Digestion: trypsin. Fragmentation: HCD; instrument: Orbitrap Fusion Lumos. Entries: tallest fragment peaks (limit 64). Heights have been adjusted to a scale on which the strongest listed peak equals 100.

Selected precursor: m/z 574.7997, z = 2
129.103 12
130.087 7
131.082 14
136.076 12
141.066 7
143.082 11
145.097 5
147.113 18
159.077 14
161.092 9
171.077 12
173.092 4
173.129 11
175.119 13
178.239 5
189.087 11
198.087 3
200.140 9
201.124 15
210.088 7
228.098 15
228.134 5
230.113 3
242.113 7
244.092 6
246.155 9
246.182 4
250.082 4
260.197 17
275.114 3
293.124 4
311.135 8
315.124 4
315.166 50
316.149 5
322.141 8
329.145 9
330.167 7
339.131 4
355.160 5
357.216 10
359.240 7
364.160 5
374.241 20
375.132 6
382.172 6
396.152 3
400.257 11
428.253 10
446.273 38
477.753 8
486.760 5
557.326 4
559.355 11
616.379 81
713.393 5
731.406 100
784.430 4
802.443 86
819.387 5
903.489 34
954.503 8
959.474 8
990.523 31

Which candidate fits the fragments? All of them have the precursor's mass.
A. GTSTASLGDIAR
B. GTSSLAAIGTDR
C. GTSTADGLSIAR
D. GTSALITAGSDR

C, GTSTADGLSIAR. Per candidate, the matched b and y ions number 8 for A, 4 for B, 11 for C and 4 for D.

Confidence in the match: almost certain, 99%
Peak identities:
- 131.082: a2
- 141.066: b2-H2O
- 145.097: internal TA-CO
- 159.077: b2
- 161.092: internal TS-CO
- 171.077: internal TS-H2O
- 173.092: internal TA
- 173.129: internal LS-CO
- 175.119: y1
- 189.087: internal TS
- 201.124: internal LS
- 228.098: b3-H2O
- 244.092: internal ADG
- 246.155: y2
- 329.145: b4-H2O
- 359.240: y3
- 446.273: y4
- 486.760: y10-H2O++
- 559.355: y5
- 616.379: y6
- 713.393: y7-H2O
- 731.406: y7
- 784.430: y8-H2O
- 802.443: y8
- 903.489: y9
- 990.523: y10